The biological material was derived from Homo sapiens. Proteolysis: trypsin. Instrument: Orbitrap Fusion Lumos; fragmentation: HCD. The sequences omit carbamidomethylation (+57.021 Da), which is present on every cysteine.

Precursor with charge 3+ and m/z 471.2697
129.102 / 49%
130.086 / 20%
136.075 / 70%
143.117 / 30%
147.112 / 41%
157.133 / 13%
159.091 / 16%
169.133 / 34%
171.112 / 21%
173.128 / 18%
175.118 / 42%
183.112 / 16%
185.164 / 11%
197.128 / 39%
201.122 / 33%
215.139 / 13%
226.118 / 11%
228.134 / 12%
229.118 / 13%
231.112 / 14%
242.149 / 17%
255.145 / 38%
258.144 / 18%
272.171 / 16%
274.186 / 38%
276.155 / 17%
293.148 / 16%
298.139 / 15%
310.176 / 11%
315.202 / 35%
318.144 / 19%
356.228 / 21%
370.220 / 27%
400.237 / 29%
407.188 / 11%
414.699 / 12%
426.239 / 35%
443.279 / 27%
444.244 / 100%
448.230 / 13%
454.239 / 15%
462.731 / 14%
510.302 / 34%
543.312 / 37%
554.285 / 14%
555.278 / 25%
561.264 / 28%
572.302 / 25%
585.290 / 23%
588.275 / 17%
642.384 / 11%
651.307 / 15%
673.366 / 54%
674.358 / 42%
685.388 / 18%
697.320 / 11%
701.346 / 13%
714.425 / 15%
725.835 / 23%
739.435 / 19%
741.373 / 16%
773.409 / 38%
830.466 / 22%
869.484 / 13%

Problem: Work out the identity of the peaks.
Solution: 129.102 = y1-H2O | 130.086 = y1-NH3 | 136.075 = Y immonium | 147.112 = y1 | 258.144 = y2-H2O | 276.155 = y2 | 298.139 = int(PAE) | 318.144 = int(PGY) | 356.228 = b3 | 370.220 = y7^2+ | 444.244 = y4 | 510.302 = b5 | 543.312 = y5 | 642.384 = y6 | 673.366 = b6 | 739.435 = y7 | 869.484 = b8

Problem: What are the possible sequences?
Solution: KVQPGYPVVPAEK (prob. 0.99)

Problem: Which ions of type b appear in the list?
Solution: b3, b5, b6 and b8.

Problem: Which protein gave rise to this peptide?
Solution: A-kinase anchor protein 1, mitochondrial (AKAP1, Q92667), residues 177 to 189.